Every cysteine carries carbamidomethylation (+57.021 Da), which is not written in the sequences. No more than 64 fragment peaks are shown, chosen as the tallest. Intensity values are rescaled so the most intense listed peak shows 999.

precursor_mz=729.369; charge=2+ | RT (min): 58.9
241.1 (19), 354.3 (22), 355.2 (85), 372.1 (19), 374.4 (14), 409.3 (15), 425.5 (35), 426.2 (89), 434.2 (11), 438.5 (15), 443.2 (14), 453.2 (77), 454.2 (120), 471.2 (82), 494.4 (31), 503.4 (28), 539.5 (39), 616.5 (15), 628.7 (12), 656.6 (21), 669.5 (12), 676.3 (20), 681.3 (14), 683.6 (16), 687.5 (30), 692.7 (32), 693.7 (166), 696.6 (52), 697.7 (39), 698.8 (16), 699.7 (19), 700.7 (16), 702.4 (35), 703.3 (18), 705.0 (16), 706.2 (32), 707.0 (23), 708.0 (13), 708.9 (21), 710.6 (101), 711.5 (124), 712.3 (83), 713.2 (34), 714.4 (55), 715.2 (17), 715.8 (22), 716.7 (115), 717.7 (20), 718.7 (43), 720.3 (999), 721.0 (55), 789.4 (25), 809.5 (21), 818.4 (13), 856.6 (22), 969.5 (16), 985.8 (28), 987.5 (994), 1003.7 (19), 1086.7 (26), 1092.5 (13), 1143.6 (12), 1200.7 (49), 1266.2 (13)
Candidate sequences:
1. QENVPTSYTSGLR(+6.02), probability 0.99
Modified residues: a heavy SILAC label on R13
Molecular formula: C55[13C]6H98N18O23
Theoretical neutral mass: 1456.7254 Da
Cleavages seen: 6 of 12
Residues whose order the peaks leave open: Q1-E2, P5-T6, T9-R13
Annotated peaks:
241.1 19 none
354.3 22 b3-H2O
355.2 85 b3-NH3
372.1 19 none
374.4 14 none
409.3 15 none
425.5 35 none
426.2 89 none
434.2 11 none
438.5 15 none
443.2 14 none
453.2 77 b4-H2O
454.2 120 b4-NH3
471.2 82 b4
494.4 31 y9++
503.4 28 none
539.5 39 y5
616.5 15 none
628.7 12 none
656.6 21 none
669.5 12 none
676.3 20 none
681.3 14 none
683.6 16 none
687.5 30 none
692.7 32 none
693.7 166 none
696.6 52 none
697.7 39 none
698.8 16 none
699.7 19 none
700.7 16 none
702.4 35 y6
703.3 18 y6 M+1
705.0 16 none
706.2 32 none
707.0 23 none
708.0 13 none
708.9 21 none
710.6 101 none
711.5 124 none
712.3 83 none
713.2 34 none
714.4 55 none
715.2 17 none
715.8 22 none
716.7 115 none
717.7 20 none
718.7 43 none
720.3 999 precursor-H2O++
721.0 55 none
789.4 25 y7
809.5 21 none
818.4 13 none
856.6 22 none
969.5 16 none
985.8 28 none
987.5 994 y9
1003.7 19 none
1086.7 26 y10
1092.5 13 none
1143.6 12 none
1200.7 49 y11
1266.2 13 none

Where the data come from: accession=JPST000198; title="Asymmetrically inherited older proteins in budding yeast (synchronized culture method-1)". Sampled organism(s): Saccharomyces cerevisiae. Recorded for this sample: material: daughter cells; treatment: alpha-factor synchronization; time: one cell cycle after G1 release; fraction: fraction 10. The digestion used trypsin. Measurements were performed with LTQ Orbitrap as the instrument. Low-resolution MS/MS; allow 0.5 m/z on fragment masses.